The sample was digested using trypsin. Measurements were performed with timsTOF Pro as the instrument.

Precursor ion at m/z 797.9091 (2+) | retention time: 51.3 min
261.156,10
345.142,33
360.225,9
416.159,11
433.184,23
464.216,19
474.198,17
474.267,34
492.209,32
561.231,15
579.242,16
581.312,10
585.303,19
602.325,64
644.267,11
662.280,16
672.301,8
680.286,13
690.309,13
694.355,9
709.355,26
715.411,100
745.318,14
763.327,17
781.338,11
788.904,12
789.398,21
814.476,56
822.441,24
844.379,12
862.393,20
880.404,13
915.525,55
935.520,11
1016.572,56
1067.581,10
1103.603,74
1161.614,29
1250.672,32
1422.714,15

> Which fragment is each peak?
261.16 [y2 +NK], 360.23 [y3 +V], 474.27 [y4 +N], 602.33 [y5 +Q], 715.41 [y6 +I], 814.48 [y7 +V], 915.53 [y8 +T], 1016.57 [y9 +T], 1103.60 [y10 +S], 1250.67 [y11 +F], 1422.71 [y13 +GD], 345.14 [b4], 492.21 [b5 +F], 579.24 [b6 +S], 680.29 [b7 +T], 781.34 [b8 +T], 880.40 [b9 +V], 585.30 [y5-NH3], 474.20 [b5-H2O], 561.23 [b6-H2O], 662.28 [b7-H2O], 763.33 [b8-H2O], 862.39 [b9-H2O], 464.22 [a5], 788.90 [precursor-H2O^2], 789.40 [precursor-NH3^2]

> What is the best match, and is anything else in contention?
TAGDFSTTVIQNVNK
Assignment confidence: firm

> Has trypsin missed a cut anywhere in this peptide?
None present.